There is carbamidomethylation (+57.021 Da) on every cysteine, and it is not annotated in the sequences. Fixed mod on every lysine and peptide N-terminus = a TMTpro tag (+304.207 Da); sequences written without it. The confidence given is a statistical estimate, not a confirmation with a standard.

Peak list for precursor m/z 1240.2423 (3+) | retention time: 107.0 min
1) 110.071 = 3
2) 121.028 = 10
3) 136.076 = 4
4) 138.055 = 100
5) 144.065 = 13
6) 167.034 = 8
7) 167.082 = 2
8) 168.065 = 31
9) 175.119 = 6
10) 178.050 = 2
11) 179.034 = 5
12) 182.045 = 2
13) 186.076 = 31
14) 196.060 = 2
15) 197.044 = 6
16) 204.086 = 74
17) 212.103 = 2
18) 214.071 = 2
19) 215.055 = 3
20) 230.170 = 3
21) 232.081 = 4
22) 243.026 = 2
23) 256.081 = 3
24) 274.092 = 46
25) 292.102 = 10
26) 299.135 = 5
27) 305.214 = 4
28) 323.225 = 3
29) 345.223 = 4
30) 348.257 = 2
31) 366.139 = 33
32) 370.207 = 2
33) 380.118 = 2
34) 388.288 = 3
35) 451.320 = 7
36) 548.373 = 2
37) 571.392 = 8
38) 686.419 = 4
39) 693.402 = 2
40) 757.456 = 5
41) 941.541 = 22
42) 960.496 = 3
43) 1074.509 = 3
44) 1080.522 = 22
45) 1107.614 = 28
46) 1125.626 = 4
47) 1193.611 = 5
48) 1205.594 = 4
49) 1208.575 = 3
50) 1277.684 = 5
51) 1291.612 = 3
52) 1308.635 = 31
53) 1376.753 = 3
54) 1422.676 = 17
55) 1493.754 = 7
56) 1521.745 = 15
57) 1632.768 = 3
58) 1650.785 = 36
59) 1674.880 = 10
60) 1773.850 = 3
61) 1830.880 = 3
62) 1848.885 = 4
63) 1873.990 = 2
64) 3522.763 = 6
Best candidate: RDTSSNDINGGVEPTPSNVST[Phospho]PS[Phospho]PSADLLGLR isolated at M+1
Est. probability: 50%
Runners-up: RDTSSNDINGGVEPTPS[Phospho]NVSTPS[Phospho]PSADLLGLR isolated at M+1 (15%); RDTSSNDINGGVEPTPSNVS[Phospho]TPS[Phospho]PSADLLGLR isolated at M+1 (10%); RDTSSNDINGGVEPT[Phospho]PSNVSTPS[Phospho]PSADLLGLR isolated at M+1 (10%); anything else (15%)
Taxon: Rattus norvegicus; Neutral mass: 3717.705 Da (M+1 peak)
Annotated peaks (first sequence):
| m/z | ion |
|---|---|
| 175.119 | y_1+ |
| 305.214 | tag ion |
| 345.223 | y_3+ |
| 571.392 | y_5+ |
| 686.419 | y_6+ |
| 757.456 | y_7+ |
| 941.541 | y_9+ |
| 1080.522 | b_7+ |
| 1107.614 | y_11-H3PO4+ |
| 1193.611 | b_8+ |
| 1205.594 | y_11+ |
| 1632.768 | b_13-NH3+ |
| 1830.880 | b_15-NH3+ |

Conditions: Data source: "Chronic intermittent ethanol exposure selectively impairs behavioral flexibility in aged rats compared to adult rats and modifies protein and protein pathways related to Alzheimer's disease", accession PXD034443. The sample analysed here came from Rattus norvegicus. Sample conditions: material: hippocampus; time: aged (70 weeks old at start); extract: phosphopeptide enrichment; tmt mix: ethanol gavage and water gavage rats; fraction: 4. Digestion: trypsin. Instrument | Q Exactive HF.